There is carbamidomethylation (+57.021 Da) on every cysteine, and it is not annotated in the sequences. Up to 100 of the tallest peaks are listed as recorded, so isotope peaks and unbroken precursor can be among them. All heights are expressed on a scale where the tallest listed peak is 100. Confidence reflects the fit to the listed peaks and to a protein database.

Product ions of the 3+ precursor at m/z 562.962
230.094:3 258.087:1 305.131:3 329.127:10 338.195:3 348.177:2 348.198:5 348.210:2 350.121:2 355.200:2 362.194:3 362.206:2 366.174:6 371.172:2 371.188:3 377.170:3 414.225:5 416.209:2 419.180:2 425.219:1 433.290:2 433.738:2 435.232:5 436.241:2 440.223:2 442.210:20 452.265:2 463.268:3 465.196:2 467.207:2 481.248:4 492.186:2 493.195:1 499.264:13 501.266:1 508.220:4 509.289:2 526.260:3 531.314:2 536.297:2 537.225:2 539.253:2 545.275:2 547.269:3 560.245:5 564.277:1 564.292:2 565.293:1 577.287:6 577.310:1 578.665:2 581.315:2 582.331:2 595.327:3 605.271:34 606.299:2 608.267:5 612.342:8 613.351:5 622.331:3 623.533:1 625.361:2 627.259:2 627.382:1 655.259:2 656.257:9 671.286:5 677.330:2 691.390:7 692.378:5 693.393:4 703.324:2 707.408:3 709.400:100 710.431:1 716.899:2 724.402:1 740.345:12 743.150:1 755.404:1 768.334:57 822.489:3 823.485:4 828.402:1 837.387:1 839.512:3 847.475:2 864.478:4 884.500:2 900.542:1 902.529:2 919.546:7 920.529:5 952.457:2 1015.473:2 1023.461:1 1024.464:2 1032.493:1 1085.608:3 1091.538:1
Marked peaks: 362.206 y3, 499.264 y4, 612.342 y5, 709.400 y6, 355.200 y6++, 822.489 y7, 919.546 y8, 258.087 b2, 329.127 b3, 442.210 b4, 605.271 b5, 768.334 b6, 481.248 y4-H2O, 595.327 y5-NH3, 691.390 y6-H2O, 692.378 y6-NH3, 230.094 a2, 740.345 a6, 435.232 int. PLHS, 508.220 int. CAIY, 613.351 y5 M+1
Putative peptide: PCAIYYPIPLHSQK
Match confidence: secure, 99%
Mods: only the fixed ones
Chemical formula: C79H119N19O20S
Monoisotopic mass: 1685.8599 Da
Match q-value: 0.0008
Termini: one end was not made by the enzyme

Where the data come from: Derived from Flavobacterium johnsoniae. Conditions of this sample: medium: CYE medium. Proteolytic enzyme: trypsin. Run on timsTOF Pro.